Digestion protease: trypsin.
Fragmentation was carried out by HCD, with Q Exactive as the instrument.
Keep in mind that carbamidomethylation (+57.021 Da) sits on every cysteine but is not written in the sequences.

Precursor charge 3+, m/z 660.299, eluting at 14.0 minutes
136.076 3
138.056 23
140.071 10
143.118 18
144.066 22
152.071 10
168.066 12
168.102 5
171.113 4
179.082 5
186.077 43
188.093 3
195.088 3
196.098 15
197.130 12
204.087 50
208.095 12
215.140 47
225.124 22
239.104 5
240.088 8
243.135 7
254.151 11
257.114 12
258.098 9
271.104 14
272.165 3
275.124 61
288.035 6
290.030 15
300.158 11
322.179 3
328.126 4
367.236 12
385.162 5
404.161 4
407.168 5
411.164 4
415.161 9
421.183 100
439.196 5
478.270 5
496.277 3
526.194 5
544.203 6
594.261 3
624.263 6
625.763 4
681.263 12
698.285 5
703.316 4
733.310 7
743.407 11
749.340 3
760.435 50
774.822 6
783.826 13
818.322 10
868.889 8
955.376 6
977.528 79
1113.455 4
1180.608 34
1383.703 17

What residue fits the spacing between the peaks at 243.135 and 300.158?
The peaks are 57.023 apart, matching glycine (G) with residue mass 57.021.

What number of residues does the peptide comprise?
Number of residues: 19.

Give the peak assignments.
271.104 y2 +HD; 328.126 y3 +G; 415.161 y4 +S; 544.203 y5 +E; 681.263 y6 +H; 818.322 y7 +H; 955.376 y8 +H; 1113.455 y10 +SA; 625.763 y11++ +H; 733.310 y14++ +AGS; 783.826 y15++ +T; 868.889 y17++ +GI; 243.135 b2 +EL; 300.158 b3 +G; 526.194 y5-H2O; 774.822 y15-H2O++; 225.124 b2-H2O; 496.277 b5-H2O; 215.140 a2; 272.165 a3; 411.164 int. HESG

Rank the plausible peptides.
ELGITAGSHSAHHHESGHD 99%

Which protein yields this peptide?
Hydrazine dehydrogenase (kustc0694, Q1PW30, Kuenenia stuttgartiensis), residues 555 to 573; the same sequence is also encoded elsewhere (other genes: 1).

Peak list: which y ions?
y2, y3, y4, y5, y6, y7, y8, y10, y11, y14, y15 and y17.

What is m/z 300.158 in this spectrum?
That's b3 at m/z 300.158, in other words the first 3 residues (ELG), charge 1+.

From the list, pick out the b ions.
b2 and b3.